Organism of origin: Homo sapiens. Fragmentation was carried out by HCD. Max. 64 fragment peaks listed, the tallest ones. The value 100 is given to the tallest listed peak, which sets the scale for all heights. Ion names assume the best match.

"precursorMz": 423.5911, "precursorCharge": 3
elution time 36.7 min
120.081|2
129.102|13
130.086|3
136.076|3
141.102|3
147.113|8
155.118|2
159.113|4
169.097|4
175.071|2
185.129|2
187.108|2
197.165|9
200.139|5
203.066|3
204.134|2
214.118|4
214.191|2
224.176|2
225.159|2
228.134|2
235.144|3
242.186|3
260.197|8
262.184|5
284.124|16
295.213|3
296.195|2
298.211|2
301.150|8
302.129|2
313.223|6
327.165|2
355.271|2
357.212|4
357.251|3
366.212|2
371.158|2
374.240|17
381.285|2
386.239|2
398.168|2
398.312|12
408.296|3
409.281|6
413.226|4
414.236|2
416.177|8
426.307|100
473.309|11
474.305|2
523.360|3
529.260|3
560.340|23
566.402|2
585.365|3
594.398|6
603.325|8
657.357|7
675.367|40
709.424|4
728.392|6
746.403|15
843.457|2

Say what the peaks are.
y1-H2O at 129.10, y1-NH3 at 130.09, internal PA-CO at 141.10, y1 at 147.11, internal SV-CO at 159.11, internal PA at 169.10, internal DS-CO at 175.07, internal LA at 185.13, internal SV at 187.11, internal NI-CO at 200.14, internal DS at 203.07, internal VN at 214.12, a2 at 214.19, b2-H2O at 224.18, b2-NH3 at 225.16, internal NI at 228.13, b2 at 242.19, y2 at 260.20, b5²⁺ at 262.18, internal PAD at 284.12, b3-H2O at 295.21, b3-NH3 at 296.20, internal LAL at 298.21, internal SVN at 301.15, b3 at 313.22, y3-NH3 at 357.21, internal PADS at 371.16, y3 at 374.24, a4 at 398.31, b4-H2O at 408.30, b4-NH3 at 409.28, y8-H2O²⁺ at 413.23, internal SVNI at 414.24, internal DSVN at 416.18, b4 at 426.31, y4 at 473.31, b5 at 523.36, y5 at 560.34, a6 at 566.40, b6 at 594.40, y6-H2O at 657.36, y6 at 675.37, b7 at 709.42, y7-H2O at 728.39, y7 at 746.40, y8 at 843.46

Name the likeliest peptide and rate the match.
1) KLALPADSVNIK (near certain)

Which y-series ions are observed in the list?
y1, y2, y3, y4, y5, y6, y7 and y8.